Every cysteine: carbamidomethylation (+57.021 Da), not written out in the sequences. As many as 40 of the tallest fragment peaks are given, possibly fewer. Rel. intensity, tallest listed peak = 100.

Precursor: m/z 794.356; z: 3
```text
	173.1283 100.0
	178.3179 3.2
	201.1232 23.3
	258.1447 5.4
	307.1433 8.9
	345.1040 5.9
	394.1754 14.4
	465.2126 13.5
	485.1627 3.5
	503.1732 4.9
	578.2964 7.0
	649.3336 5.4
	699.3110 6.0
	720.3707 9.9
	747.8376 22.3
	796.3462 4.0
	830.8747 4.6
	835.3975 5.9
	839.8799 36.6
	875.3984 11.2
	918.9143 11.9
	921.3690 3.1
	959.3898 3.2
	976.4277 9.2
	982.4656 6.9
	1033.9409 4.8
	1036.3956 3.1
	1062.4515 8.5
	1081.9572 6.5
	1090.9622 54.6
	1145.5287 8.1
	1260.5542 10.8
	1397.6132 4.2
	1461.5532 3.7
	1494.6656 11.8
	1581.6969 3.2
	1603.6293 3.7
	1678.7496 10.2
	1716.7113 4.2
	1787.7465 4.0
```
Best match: SLGGDDSAPSPHDYFDAALASCK (prob. 90%)
Modified residues: only the fixed ones
Intensity explained: 91%
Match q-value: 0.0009
Precursor neutral mass: 2380.046 Da
Residues whose order the peaks leave open: S1-L2, C22-K23
Peak labels: 173.1283 a2; 1090.9622 y21^2+; 839.8799 y15^2+; 201.1232 b2; 747.8376 y13^2+; 394.1754 y3; 465.2126 y4; 918.9143 y17^2+; 1494.6656 y13; 875.3984 y16^2+; 1260.5542 y11; 1678.7496 y15; 720.3707 y7; 976.4277 y18^2+; 307.1433 y2; 1062.4515 y20^2+; 1145.5287 y10; 578.2964 y5; 982.4656 y9; 1081.9572 y21-18^2+; 699.3110 y12^2+; 835.3975 y8; 345.1040 internal GGDD; 258.1447 b3; 649.3336 y6; 1033.9409 y19^2+; 830.8747 y15-18^2+; 1397.6132 y12; 1581.6969 y14

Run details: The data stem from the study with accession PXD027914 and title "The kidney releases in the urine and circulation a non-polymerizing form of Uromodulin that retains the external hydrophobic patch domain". Experimental condition: organism: Homo sapiens; method: Orbitrap Fusion Lumos, trypsin digest, EThcD. The proteins had been digested by trypsin. Precursor fragmentation: HCD.